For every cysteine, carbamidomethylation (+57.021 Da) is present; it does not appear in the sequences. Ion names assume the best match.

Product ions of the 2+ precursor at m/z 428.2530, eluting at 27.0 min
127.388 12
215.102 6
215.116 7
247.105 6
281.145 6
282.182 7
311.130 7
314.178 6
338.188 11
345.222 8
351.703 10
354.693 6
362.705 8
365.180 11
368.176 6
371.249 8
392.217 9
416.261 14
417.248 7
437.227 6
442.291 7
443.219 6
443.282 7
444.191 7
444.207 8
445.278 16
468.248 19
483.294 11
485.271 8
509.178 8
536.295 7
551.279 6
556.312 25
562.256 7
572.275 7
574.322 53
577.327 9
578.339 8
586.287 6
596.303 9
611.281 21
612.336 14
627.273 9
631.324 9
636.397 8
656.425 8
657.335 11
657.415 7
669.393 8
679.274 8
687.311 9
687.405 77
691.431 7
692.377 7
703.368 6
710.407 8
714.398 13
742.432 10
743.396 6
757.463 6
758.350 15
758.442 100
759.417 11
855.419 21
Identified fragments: b3 282.182 | y4 445.278 | b5 468.248 | y5-18 556.312 | y5 574.322 | b6 596.303 | y6-18 669.393 | y6 687.405 | y7 758.442
What it could be: {"PALEGQLK": "99%"}
Chemical formula: C38H66N10O12
Precursor mass error: +6.2 ppm
Intensity explained: 39%
Cleavages seen: 6 of 7
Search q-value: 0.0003
Source protein: UDP-glucose:glycoprotein glucosyltransferase 1 (Uggt1, Q6P5E4)
Measured neutral mass: 854.491 Da
Termini: one end was not made by the enzyme
Order not shown by the fragments: L7-K8

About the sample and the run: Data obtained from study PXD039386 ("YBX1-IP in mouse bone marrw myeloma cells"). Species sampled: Mus musculus. Enzymatic digestion was performed using trypsin. Data were collected with CID fragmentation on Q Exactive HF.